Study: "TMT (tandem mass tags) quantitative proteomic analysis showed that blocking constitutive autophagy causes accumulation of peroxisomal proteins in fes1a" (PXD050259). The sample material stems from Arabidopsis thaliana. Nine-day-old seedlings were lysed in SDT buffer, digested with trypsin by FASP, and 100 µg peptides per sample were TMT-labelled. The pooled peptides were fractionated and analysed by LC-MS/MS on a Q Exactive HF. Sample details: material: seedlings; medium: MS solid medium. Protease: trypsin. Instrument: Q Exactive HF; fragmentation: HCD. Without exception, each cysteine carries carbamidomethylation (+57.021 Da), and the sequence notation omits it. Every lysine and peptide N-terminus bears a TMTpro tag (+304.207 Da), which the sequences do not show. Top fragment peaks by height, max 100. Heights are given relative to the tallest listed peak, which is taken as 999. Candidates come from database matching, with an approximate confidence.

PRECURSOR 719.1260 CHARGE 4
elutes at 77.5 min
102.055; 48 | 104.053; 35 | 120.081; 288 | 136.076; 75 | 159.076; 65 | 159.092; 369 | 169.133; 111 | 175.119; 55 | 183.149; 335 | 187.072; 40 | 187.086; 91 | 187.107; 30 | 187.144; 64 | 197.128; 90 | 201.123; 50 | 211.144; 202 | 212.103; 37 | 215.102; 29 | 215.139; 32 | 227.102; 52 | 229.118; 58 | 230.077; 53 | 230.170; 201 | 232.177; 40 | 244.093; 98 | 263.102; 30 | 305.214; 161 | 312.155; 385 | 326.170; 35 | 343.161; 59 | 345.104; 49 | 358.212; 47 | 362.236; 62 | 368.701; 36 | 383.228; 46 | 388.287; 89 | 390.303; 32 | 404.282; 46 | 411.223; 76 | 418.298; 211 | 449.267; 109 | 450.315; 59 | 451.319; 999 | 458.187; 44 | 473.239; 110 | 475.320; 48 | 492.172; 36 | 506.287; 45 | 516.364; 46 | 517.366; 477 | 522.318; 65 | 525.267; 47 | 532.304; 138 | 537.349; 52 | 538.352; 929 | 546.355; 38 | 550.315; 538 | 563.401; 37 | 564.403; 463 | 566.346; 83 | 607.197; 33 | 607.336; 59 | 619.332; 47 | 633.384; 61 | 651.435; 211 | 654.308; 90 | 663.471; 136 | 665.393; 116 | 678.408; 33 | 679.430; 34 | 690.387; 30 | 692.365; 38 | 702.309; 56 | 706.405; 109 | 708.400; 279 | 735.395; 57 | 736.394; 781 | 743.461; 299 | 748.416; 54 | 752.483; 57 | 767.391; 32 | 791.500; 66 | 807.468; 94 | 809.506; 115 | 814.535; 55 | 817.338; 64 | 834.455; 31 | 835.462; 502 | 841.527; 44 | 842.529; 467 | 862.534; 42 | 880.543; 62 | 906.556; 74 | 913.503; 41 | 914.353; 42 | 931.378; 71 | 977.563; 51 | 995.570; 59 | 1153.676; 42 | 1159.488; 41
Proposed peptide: GSTWVPIFDNDDNLDAGTLSK
Reliability: 99%
Chemical formula: C115[13C]14H199N27[15N]4O42 | Monoisotopic mass: 2872.4740 Da | Mass error: +0.3 ppm | Explained intensity: 59% | Precursor neutral mass: 2872.475 Da | Order taken from the database: P6-L14
Annotation: 120.08 is F immonium | 159.08 is GT internal | 159.09 is W immonium | 169.13 is VP-CO internal | 183.15 is PI-CO internal | 187.07 is DA internal | 187.14 is TL-CO internal | 197.13 is VP internal | 201.12 is LS internal | 211.14 is PI internal | 215.14 is TL internal | 229.12 is LD internal | 230.08 is DN internal | 244.09 is DAG internal | 263.10 is FD internal | 305.21 is cleaved tag | 343.16 is DNL internal | 345.10 is DND internal | 358.21 is PIF internal | 362.24 is b1 | 449.27 is b2 | 451.32 is y1 | 458.19 is DDNL internal | 473.24 is PIFD internal | 492.17 is FDND internal | 522.32 is a3 | 532.30 is b3-H2O | 538.35 is y2 | 550.32 is b3 | 651.44 is y3 | 702.31 is PIFDND internal | 708.40 is a4 | 736.39 is b4 | 752.48 is y4 | 791.50 is y5-H2O | 807.47 is a5 | 809.51 is y5 | 835.46 is b5 | 862.53 is y6-H2O | 880.54 is y6 | 977.56 is y7-H2O | 995.57 is y7
Further peaks fit a co-eluting peptide: LVPEVPVDVNEVLK, charge 3, m/z 720.10; its peaks: 517.37 is b2 | 564.40 is y2 | 663.47 is y3 | 743.46 is b4 | 842.53 is b5 | 906.56 is y5 | 1153.68 is b8